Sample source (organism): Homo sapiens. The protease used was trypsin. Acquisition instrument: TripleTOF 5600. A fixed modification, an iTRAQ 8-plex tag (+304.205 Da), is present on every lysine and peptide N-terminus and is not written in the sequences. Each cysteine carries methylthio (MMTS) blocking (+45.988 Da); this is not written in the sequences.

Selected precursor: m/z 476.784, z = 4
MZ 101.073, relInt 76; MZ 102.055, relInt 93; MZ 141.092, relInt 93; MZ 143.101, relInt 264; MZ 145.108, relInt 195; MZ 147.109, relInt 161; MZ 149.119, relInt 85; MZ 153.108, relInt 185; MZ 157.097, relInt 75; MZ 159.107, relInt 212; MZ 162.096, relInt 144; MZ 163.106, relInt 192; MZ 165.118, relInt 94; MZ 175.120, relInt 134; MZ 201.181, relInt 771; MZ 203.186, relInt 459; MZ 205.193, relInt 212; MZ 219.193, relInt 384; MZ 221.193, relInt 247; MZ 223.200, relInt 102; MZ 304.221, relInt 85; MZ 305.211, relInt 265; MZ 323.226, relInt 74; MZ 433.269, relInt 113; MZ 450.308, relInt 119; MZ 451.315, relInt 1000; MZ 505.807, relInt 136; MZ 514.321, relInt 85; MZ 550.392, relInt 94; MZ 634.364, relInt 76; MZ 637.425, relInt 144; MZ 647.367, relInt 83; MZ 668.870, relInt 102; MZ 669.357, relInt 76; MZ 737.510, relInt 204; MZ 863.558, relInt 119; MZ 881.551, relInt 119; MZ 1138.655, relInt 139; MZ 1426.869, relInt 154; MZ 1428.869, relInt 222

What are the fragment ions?
102.055 imm. E | 305.211 whole tag | 451.315 y1 | 505.807 b4^2+ | 550.392 y2 | 634.364 b6^2+ | 637.425 y3 | 668.870 b7-18^2+ | 669.357 b7-17^2+ | 737.510 b1 | 863.558 b3-18 | 881.551 b3 | 1138.655 b5

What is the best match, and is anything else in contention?
KGSEQESVK
Assignment confidence: high
Other candidates: -